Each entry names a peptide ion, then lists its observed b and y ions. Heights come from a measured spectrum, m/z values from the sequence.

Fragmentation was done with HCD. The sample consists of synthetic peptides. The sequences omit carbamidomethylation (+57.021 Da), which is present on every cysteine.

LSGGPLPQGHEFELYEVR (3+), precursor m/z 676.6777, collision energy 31
> 175.12	62 "y1"
> 201.12	206 "b2"
> 258.14	8 "b3"
> 274.19	122 "y2"
> 315.17	42 "b4"
> 340.19	6 "y5^2"
> 403.23	30 "y3"
> 412.22	52 "b5"
> 525.30	21 "b6"
> 566.29	64 "y4"
> 611.30	20 "y9^2"
> 639.81	43 "y10^2"
> 679.38	52 "y5"
> 703.84	28 "y11^2"
> 731.87	5 "b14^2"
> 752.36	1000 "y12^2"
> 808.42	44 "y6"
> 808.91	50 "y13^2"
> 857.43	141 "y14^2"
> 885.94	94 "y15^2"
> 914.45	376 "y16^2"
> 955.49	66 "y7"
> 957.97	395 "y17^2"
> 1084.53	56 "y8"
> 1221.59	31 "y9"
> 1278.61	57 "y10"
> 1406.67	17 "y11"
> 1503.72	123 "y12"

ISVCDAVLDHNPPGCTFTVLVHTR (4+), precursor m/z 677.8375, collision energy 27
> 175.12	118 "y1"
> 201.12	566 "b2"
> 207.12	38 "y3^2"
> 242.15	16 "y6^3"
> 256.65	29 "y4^2"
> 276.17	107 "y2"
> 300.19	41 "b3"
> 313.19	120 "y5^2"
> 362.73	69 "y6^2"
> 413.23	298 "y3"
> 460.22	60 "b4"
> 486.78	79 "y8^2"
> 495.59	79 "y13^3"
> 512.29	486 "y4"
> 537.31	46 "y9^2"
> 555.77	33 "b10^2"
> 575.25	25 "b5"
> 579.29	76 "y15^3"
> 612.79	170 "b11^2"
> 617.32	74 "y10^2"
> 617.64	37 "y16^3"
> 625.38	582 "y5"
> 646.29	30 "b6"
> 655.33	114 "y17^3"
> 688.35	117 "y18^3"
> 694.36	159 "y12^2"
> 712.03	172 "y19^3"
> 724.45	336 "y6"
> 738.35	52 "b14^2"
> 742.89	1000 "y13^2"
> 745.35	71 "b7"
> 750.38	371 "y20^3"
> 799.91	113 "y14^2"
> 803.72	877 "y21^3"
> 818.37	87 "b15^2"
> 825.49	514 "y7"
> 836.74	499 "y22^3"
> 865.75	515 "y23^3"
> 868.44	96 "y15^2"
> 925.95	124 "y16^2"
> 972.56	143 "y8"
> 982.49	202 "y17^2"
> 992.95	25 "b18^2"
> 1032.03	92 "y18^2"
> 1067.55	103 "y19^2"
> 1073.61	85 "y9"
> 1125.06	124 "y20^2"
> 1205.08	73 "y21^2"
> 1224.57	41 "b11"
> 1321.62	17 "b12"
> 1387.72	36 "y12"
> 1484.77	51 "y13"

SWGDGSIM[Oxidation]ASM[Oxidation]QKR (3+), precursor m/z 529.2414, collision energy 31
> 175.12	164 "y1"
> 216.14	16 "y3^2"
> 274.12	401 "b2"
> 303.21	23 "y2"
> 331.14	9 "b3"
> 333.17	14 "y5^2"
> 368.69	10 "y6^2"
> 431.27	27 "y3"
> 442.21	86 "y7^2"
> 498.75	78 "y8^2"
> 542.27	31 "y9^2"
> 570.78	205 "y10^2"
> 578.31	29 "y4"
> 628.29	81 "y11^2"
> 656.80	1000 "y12^2"
> 665.34	114 "y5"
> 736.38	164 "y6"
> 749.84	19 "y13^2"
> 883.41	140 "y7"
> 996.50	24 "y8"

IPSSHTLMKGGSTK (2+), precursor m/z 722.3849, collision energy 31
> 147.11	44 "y1"
> 211.14	48 "b2"
> 248.16	39 "y2"
> 298.18	18 "b3"
> 392.21	19 "y4"
> 449.24	76 "y5"
> 522.27	33 "b5"
> 530.28	70 "y10^2"
> 573.80	83 "y11^2"
> 577.33	73 "y6"
> 617.32	124 "y12^2"
> 623.31	52 "b6"
> 649.33	19 "b13^2"
> 665.84	1000 "y13^2"
> 708.37	81 "y7"
> 821.45	92 "y8"
> 867.44	24 "b8"
> 922.50	180 "y9"
> 995.53	25 "b9"
> 1059.56	70 "y10"
> 1146.59	33 "y11"
> 1233.63	146 "y12"
> 1330.68	32 "y13"

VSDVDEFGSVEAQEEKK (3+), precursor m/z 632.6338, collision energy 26
> 147.11	87 "y1"
> 187.11	273 "b2"
> 275.21	54 "y2"
> 302.13	160 "b3"
> 401.20	30 "b4"
> 533.29	18 "y4"
> 552.78	83 "y10^2"
> 626.31	215 "y11^2"
> 690.84	147 "y12^2"
> 732.39	75 "y6"
> 748.35	553 "y13^2"
> 797.88	291 "y14^2"
> 855.40	741 "y15^2"
> 861.43	141 "y7"
> 898.91	1000 "y16^2"
> 960.50	59 "y8"
> 1047.53	27 "y9"
> 1104.55	119 "y10"
> 1251.62	64 "y11"

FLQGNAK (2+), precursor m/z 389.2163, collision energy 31
> 147.11	806 "y1"
> 218.15	299 "y2"
> 261.16	169 "b2"
> 332.19	136 "y3"
> 389.21	562 "y4"
> 517.27	1000 "y5"
> 630.36	545 "y6"

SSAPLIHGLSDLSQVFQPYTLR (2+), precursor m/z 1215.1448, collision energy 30
> 175.12	227 "y1"
> 343.16	240 "b4"
> 389.25	164 "y3"
> 456.25	409 "b5"
> 569.33	270 "b6"
> 649.37	864 "y5"
> 706.39	584 "b7"
> 763.41	192 "b8"
> 777.43	282 "y6"
> 876.49	307 "b9"
> 924.49	335 "y7"
> 930.98	1000 "y16^2"
> 963.53	77 "b10"
> 987.53	190 "y17^2"
> 1023.56	191 "y8"
> 1078.55	275 "b11"
> 1092.59	692 "y19^2"
> 1128.11	135 "y20^2"
> 1151.62	118 "y9"
> 1191.64	147 "b12"
> 1238.65	238 "y10"
> 1278.67	78 "b13"
> 1351.74	385 "y11"
> 1406.73	69 "b14"
> 1466.76	146 "y12"
> 1505.80	158 "b15"
> 1553.80	522 "y13"
> 1652.86	88 "b16"
> 1666.88	158 "y14"
> 1723.90	742 "y15"
> 1860.96	413 "y16"

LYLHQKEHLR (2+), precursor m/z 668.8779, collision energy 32
> 175.12	430 "y1"
> 277.15	508 "b2"
> 425.26	250 "y3"
> 456.75	96 "b7^2"
> 474.26	1000 "y7^2"
> 527.30	154 "b4"
> 530.80	632 "y8^2"
> 554.30	167 "y4"
> 612.34	427 "y9^2"
> 655.36	87 "b5"
> 682.40	484 "y5"
> 810.46	804 "y6"
> 947.52	567 "y7"
> 1060.60	167 "y8"

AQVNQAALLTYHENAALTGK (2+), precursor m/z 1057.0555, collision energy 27
> 147.11	70 "y1"
> 200.10	496 "b2"
> 204.13	159 "y2"
> 299.17	197 "b3"
> 305.18	622 "y3"
> 413.21	175 "b4"
> 418.27	296 "y4"
> 489.30	239 "y5"
> 541.27	316 "b5"
> 612.31	345 "b6"
> 674.38	106 "y7"
> 683.35	270 "b7"
> 751.40	104 "y14^2"
> 786.92	82 "y15^2"
> 796.43	378 "b8"
> 803.43	132 "y8"
> 848.43	78 "b16^2"
> 907.97	448 "y17^2"
> 909.52	191 "b9"
> 940.48	417 "y9"
> 957.51	415 "y18^2"
> 1103.55	371 "y10"
> 1204.60	1000 "y11"
> 1310.69	79 "b12"
> 1317.68	773 "y12"
> 1430.76	500 "y13"
> 1439.73	101 "b13"
> 1501.80	737 "y14"
> 1572.84	477 "y15"
> 1624.81	98 "b15"
> 1695.84	130 "b16"
> 1700.90	94 "y16"
> 1808.93	120 "b17"
> 1814.94	153 "y17"

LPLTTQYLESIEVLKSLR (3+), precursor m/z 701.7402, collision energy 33
> 175.12	230 "y1"
> 211.14	1000 "b2"
> 288.20	49 "y2"
> 308.71	94 "y5^2"
> 324.23	173 "b3"
> 358.24	147 "y6^2"
> 375.24	404 "y3"
> 422.77	153 "y7^2"
> 425.28	79 "b4"
> 479.31	84 "y8^2"
> 503.33	490 "y4"
> 522.82	192 "y9^2"
> 587.35	146 "y10^2"
> 616.41	519 "y5"
> 643.89	212 "y11^2"
> 654.38	177 "b6"
> 715.48	485 "y6"
> 725.42	379 "y12^2"
> 789.45	247 "y13^2"
> 817.45	319 "b7"
> 839.97	425 "y14^2"
> 844.53	839 "y7"
> 890.50	847 "y15^2"
> 930.53	110 "b8"
> 947.04	678 "y16^2"
> 957.61	191 "y8"
> 995.56	192 "y17^2"
> 1044.64	437 "y9"
> 1059.57	110 "b9"
> 1146.60	82 "b10"
> 1173.68	438 "y10"
> 1286.77	244 "y11"
> 1449.83	160 "y12"

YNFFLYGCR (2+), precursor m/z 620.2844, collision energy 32
> 175.12	102 "y1"
> 278.11	995 "b2"
> 334.66	6 "y5^2"
> 335.15	31 "y2"
> 392.17	372 "y3"
> 425.18	262 "b3"
> 481.73	6 "y7^2"
> 555.23	867 "y4"
> 572.25	18 "b4"
> 668.32	1000 "y5"
> 685.33	15 "b5"
> 815.39	943 "y6"
> 962.46	877 "y7"
> 1076.50	206 "y8"